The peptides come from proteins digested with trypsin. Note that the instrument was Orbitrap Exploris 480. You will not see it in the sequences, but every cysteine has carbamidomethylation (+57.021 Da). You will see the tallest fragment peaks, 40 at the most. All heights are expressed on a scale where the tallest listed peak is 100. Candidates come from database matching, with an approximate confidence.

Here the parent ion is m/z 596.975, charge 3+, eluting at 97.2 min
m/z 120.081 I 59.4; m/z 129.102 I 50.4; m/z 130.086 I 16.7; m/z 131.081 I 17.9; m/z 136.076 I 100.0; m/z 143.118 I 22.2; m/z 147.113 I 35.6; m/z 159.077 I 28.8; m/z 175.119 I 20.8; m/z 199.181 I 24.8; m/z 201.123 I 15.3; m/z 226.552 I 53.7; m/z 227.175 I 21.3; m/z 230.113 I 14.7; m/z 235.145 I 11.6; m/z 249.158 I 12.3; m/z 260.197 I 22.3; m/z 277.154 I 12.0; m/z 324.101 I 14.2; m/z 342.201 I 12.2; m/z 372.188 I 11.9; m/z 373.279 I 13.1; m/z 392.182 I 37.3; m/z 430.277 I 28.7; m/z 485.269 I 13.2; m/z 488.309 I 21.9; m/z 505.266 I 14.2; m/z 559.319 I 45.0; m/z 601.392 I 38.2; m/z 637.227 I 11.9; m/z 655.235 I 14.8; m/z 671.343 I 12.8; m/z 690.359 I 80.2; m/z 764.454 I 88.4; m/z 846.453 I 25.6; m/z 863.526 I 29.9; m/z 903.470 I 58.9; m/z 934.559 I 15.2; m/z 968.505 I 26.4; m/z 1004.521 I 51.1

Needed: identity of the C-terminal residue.
That is lysine (K).

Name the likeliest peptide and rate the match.
YCTTELSAVYLDILK (99%)

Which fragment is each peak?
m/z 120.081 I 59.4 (none); m/z 129.102 I 50.4 (y1-H2O); m/z 130.086 I 16.7 (y1-NH3); m/z 131.081 I 17.9 (none); m/z 136.076 I 100.0 (immonium Y); m/z 143.118 I 22.2 (none); m/z 147.113 I 35.6 (y1); m/z 159.077 I 28.8 (none); m/z 175.119 I 20.8 (none); m/z 199.181 I 24.8 (none); m/z 201.123 I 15.3 (none); m/z 226.552 I 53.7 (none); m/z 227.175 I 21.3 (none); m/z 230.113 I 14.7 (none); m/z 235.145 I 11.6 (none); m/z 249.158 I 12.3 (none); m/z 260.197 I 22.3 (y2); m/z 277.154 I 12.0 (none); m/z 324.101 I 14.2 (b2); m/z 342.201 I 12.2 (internal LDI); m/z 372.188 I 11.9 (none); m/z 373.279 I 13.1 (y3); m/z 392.182 I 37.3 (internal YLD); m/z 430.277 I 28.7 (none); m/z 485.269 I 13.2 (none); m/z 488.309 I 21.9 (y4); m/z 505.266 I 14.2 (internal YLDI); m/z 559.319 I 45.0 (none); m/z 601.392 I 38.2 (y5); m/z 637.227 I 11.9 (b5-H2O); m/z 655.235 I 14.8 (b5); m/z 671.343 I 12.8 (none); m/z 690.359 I 80.2 (none); m/z 764.454 I 88.4 (y6); m/z 846.453 I 25.6 (none); m/z 863.526 I 29.9 (y7); m/z 903.470 I 58.9 (none); m/z 934.559 I 15.2 (y8); m/z 968.505 I 26.4 (none); m/z 1004.521 I 51.1 (none)

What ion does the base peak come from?
At m/z 136.076: immonium Y, corresponding to the immonium ion of tyrosine.

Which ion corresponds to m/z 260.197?
m/z 260.197 is due to y2, that is, the last 2 residues (LK), charge 1+.

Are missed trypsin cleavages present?
No site was missed.

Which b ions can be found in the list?
b2 and b5.